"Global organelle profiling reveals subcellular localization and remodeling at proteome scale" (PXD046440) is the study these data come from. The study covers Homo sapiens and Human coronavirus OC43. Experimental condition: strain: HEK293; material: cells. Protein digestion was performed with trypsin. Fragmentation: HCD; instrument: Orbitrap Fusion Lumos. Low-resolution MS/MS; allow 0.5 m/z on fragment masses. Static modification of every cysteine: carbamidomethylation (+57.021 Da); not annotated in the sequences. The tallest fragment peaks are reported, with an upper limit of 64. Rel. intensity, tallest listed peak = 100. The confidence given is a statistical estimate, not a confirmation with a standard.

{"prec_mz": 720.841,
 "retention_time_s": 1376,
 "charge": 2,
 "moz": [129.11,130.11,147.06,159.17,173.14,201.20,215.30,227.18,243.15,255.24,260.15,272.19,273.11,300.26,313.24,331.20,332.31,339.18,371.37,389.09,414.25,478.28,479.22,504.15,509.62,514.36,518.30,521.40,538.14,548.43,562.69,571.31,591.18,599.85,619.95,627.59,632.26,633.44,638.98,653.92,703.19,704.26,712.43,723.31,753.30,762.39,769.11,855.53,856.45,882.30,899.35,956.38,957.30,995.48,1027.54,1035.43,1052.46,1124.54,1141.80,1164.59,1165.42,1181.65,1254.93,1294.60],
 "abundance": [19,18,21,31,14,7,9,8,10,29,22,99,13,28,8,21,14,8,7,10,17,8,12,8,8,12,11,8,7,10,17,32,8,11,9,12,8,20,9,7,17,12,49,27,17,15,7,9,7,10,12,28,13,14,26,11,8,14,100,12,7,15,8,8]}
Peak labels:
ion	m/z
y1-H2O	129.11
y1	147.06
y2-NH3	243.15
y2	260.15
a2	272.19
b2	300.26
y3-H2O	371.37
y3	389.09
b3	414.25
y4	504.15
a5 or y9^2	514.36
y10^2	571.31
y5	633.44
y6	762.39
y7	899.35
y8	956.38
y8 iso1	957.30
y9	1027.54
b9-NH3	1035.43
b9	1052.46
y10-NH3	1124.54
y10	1141.80
b10-NH3	1164.59
b10-NH3 iso1	1165.42
b10	1181.65
b11	1294.60
Suggested sequence: WINAGHEEDELK
P(correct): 0.99
Chemical formula: C63H93N17O22 | Monoisotopic mass: 1439.6681 Da | Intensity explained: 53% | Protein match: MAP/microtubule affinity-regulating kinase 3 (MARK3, P27448) | Position in protein: 306-317 | Species: Homo sapiens | Measured neutral mass: 1439.667 Da